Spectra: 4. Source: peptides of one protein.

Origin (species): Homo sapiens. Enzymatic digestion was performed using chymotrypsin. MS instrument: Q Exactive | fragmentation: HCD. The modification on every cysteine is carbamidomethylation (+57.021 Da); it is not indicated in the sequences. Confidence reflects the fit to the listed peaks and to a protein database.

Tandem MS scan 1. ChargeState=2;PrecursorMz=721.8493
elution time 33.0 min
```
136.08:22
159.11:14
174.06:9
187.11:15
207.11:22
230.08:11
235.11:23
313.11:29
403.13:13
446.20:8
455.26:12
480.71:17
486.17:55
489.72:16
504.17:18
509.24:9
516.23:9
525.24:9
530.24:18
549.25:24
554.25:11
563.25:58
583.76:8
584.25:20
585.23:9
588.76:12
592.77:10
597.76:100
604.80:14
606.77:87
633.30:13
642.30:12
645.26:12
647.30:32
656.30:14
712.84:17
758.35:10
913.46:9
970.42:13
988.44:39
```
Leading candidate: YATGHDITEHSVL, probability 99%
Fragment annotation: 136.08 -> imm(Y) | 159.11 -> internal SV-CO | 187.11 -> internal SV | 207.11 -> a2 | 235.11 -> b2 | 455.26 -> y4 | 530.24 -> b5 | 554.25 -> b10-H2O++ | 563.25 -> b10++ | 597.76 -> b11-H2O++ | 604.80 -> y11++ | 606.77 -> b11++ | 645.26 -> b6 | 647.30 -> b12-H2O++ | 656.30 -> b12++ | 712.84 -> precursor-H2O++ | 758.35 -> b7 | 913.46 -> y8 | 970.42 -> b9-H2O | 988.44 -> b9

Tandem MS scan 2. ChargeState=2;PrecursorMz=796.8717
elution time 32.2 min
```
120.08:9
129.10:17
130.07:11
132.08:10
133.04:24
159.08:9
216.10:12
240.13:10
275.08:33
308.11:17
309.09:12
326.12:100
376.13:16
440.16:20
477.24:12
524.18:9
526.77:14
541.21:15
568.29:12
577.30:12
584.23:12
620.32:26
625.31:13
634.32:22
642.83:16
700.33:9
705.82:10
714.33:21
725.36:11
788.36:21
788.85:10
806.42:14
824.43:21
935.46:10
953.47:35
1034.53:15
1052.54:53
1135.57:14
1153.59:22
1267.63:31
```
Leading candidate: GTVDKHSVEVTNCF, probability 99%
Fragment annotation: 120.08 -> imm(F) | 133.04 -> imm(C(cam)) | 159.08 -> b2 | 216.10 -> internal TN | 240.13 -> b3-H2O | 275.08 -> internal NC | 308.11 -> y2-H2O | 326.12 -> y2 | 440.16 -> y3 | 477.24 -> b9++ | 524.18 -> y4-NH3 | 526.77 -> b10++ | 541.21 -> y4 | 568.29 -> b11-H2O++ | 577.30 -> b11++ | 620.32 -> b6-H2O | 625.31 -> b12-H2O++ | 634.32 -> b12++ | 705.82 -> b13-NH3++ | 714.33 -> b13++ | 725.36 -> b7 | 788.36 -> precursor-NH3++ | 806.42 -> b8-H2O | 824.43 -> b8 | 935.46 -> b9-H2O | 953.47 -> b9 | 1034.53 -> b10-H2O | 1052.54 -> b10 | 1135.57 -> b11-H2O | 1153.59 -> b11 | 1267.63 -> b12

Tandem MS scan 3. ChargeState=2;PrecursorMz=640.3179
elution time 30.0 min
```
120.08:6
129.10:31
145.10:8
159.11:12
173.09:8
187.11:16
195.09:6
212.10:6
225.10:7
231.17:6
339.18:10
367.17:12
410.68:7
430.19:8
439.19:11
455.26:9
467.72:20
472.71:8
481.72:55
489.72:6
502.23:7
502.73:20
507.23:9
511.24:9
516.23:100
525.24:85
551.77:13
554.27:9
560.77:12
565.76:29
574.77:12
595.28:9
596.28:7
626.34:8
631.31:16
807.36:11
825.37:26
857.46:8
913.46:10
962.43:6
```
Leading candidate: ATGHDITEHSVL, probability 99%
Fragment annotation: 145.10 -> a2 | 159.11 -> internal SV-CO | 173.09 -> b2 | 187.11 -> internal SV | 195.09 -> internal GH | 212.10 -> b3-H2O | 225.10 -> internal HS | 231.17 -> y2 | 339.18 -> a4 | 367.17 -> b4 | 455.26 -> y4 | 472.71 -> b9-H2O++ | 481.72 -> b9++ | 516.23 -> b10-H2O++ | 525.24 -> b10++ | 554.27 -> y10++ | 565.76 -> b11-H2O++ | 574.77 -> b11++ | 595.28 -> b6 | 631.31 -> precursor-H2O++ | 807.36 -> b8-H2O | 825.37 -> b8 | 913.46 -> y8 | 962.43 -> b9

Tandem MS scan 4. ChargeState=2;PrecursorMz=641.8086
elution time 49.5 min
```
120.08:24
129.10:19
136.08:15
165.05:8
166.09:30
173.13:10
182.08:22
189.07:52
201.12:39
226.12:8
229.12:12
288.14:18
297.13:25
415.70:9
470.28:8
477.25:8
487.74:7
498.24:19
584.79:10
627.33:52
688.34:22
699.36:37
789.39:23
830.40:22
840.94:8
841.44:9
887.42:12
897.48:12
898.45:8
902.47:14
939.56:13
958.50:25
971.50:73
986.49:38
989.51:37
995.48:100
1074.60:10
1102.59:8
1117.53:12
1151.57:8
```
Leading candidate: MGVPGRTMGVMF, probability 99%
Fragment annotation: 120.08 -> imm(F) | 166.09 -> y1 | 189.07 -> b2 | 288.14 -> b3 | 297.13 -> y2 | 415.70 -> b8++ | 498.24 -> y9++ | 699.36 -> b7 | 830.40 -> b8 | 887.42 -> b9 | 958.50 -> a10 | 986.49 -> b10 | 995.48 -> y9 | 1117.53 -> b11 | 1151.57 -> y11

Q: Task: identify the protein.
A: Eukaryotic translation initiation factor 3 subunit F (EIF3F, O00303).

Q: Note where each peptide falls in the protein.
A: GTVDKHSVEVTNCF (122-135), YATGHDITEHSVL (173-185), ATGHDITEHSVL (174-185), MGVPGRTMGVMF (221-232).

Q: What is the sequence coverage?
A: 11% coverage, from 39 of 357 residues.